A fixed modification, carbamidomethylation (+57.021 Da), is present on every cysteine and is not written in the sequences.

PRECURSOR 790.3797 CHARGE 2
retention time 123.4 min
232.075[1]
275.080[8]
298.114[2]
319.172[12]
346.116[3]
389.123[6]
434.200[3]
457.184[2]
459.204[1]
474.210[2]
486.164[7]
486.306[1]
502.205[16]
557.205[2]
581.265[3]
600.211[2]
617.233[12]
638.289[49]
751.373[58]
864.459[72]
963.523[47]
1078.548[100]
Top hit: [Carbamyl]-ACNLDVILGFDGSR - 0.80; else something else - 0.20
Interpreted peaks:
ion	m/z
y3+	319.172
y4+	434.200
y5+	581.265
y6+	638.289
y7+	751.373
y8+	864.459
y9+	963.523
y10+	1078.548
b2+	275.080
b3+	389.123
b4+	502.205
b5+	617.233
b5-NH3+	600.211
a4+	474.210

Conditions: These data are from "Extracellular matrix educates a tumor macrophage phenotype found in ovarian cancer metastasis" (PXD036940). The biological source of the sample is Homo sapiens. Conditions of this sample: clinical group: ovarian cancer metastasis; extract: ECM enrichment, urea solubilization, trypsin digest. Proteins were cut into peptides with trypsin. The instrument in this experiment was Q Exactive.